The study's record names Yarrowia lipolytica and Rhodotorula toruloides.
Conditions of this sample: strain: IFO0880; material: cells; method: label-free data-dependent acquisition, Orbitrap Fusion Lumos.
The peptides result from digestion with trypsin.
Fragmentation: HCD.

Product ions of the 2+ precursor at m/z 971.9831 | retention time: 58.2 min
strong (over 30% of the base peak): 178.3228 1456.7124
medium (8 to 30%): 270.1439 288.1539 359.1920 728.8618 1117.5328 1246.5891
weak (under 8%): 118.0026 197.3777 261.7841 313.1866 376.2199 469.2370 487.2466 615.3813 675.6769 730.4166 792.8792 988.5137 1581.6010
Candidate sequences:
#1 SSLAQPLEEEEDQQLVK	99%
Modifications: none; Explained intensity: 76%; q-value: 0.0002; Organism: Rhodotorula toruloides; Observed mass: 1941.952 Da
Peak annotations:
mz,ion
1456.7124,y12
270.1439,b3-18
359.1920,b4
728.8618,y12(2+)
1246.5891,y10
288.1539,b3
1117.5328,y9
988.5137,y8
487.2466,b5
313.1866,LAQ internal
792.8792,y13(2+)
469.2370,b5-18
615.3813,y5
730.4166,y6